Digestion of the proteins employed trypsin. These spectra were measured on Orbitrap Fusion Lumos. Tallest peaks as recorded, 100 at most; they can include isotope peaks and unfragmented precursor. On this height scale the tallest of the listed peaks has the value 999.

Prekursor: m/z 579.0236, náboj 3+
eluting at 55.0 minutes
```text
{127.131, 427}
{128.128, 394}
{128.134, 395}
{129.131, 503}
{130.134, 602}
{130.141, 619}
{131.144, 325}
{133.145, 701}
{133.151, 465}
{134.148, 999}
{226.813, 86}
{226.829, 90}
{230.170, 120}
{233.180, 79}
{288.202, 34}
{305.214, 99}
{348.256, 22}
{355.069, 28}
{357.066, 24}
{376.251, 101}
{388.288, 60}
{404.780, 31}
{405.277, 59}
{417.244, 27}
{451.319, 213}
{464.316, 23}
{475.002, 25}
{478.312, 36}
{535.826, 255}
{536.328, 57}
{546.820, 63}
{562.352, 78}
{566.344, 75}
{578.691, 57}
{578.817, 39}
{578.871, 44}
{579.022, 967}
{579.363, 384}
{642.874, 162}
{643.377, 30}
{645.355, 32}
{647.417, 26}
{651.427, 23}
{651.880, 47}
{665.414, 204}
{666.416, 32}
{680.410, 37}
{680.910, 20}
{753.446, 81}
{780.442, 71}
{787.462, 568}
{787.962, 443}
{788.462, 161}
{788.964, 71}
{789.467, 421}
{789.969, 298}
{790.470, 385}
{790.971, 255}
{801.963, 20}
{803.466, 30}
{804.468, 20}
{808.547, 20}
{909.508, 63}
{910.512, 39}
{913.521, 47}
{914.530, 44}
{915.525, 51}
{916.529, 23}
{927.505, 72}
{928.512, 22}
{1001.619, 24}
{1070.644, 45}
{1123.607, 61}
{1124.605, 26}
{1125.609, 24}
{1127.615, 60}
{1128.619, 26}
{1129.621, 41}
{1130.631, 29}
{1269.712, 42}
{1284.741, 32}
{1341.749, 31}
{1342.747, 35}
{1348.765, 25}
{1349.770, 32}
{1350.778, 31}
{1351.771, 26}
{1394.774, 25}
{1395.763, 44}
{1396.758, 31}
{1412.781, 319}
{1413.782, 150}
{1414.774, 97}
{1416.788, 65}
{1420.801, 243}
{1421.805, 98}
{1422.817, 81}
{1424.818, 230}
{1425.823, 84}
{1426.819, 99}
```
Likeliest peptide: (tmtpro)-AK(tmtpro)FDVDK(tmtpro)
Certainty: very high
Precursor error: -0.5 ppm | Intensity explained: 55% | Bonds covered: 6 of 6 | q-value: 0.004 | Protein match: Putative exported protein (Bd3088, Q6MIR2) | Protein positions: 21-27 | Protein's organism: Bdellovibrio bacteriovorus | Neutral mass: 1734.049 Da | Cleavage: one end was not made by the enzyme
What each peak is: 127.131 (reporter), 128.128 (reporter), 128.134 (reporter), 129.131 (reporter), 130.134 (reporter), 130.141 (reporter), 131.144 (reporter), 133.145 (reporter), 133.151 (reporter), 134.148 (reporter), 305.214 (tag ion), 348.256 (a1), 376.251 (b1), 404.780 (b2++), 451.319 (y1), 478.312 (b3++), 535.826 (b4++), 536.328 (b4++ iso1), 566.344 (y2), 579.022 (parent+++), 642.874 (b6++), 643.377 (b6++ iso1), 665.414 (y3), 666.416 (y3 iso1), 680.410 (y6++), 680.910 (y6++ iso1), 780.442 (y4), 808.547 (b2), 927.505 (y5), 928.512 (y5 iso1), 1070.644 (b4), 1284.741 (b6)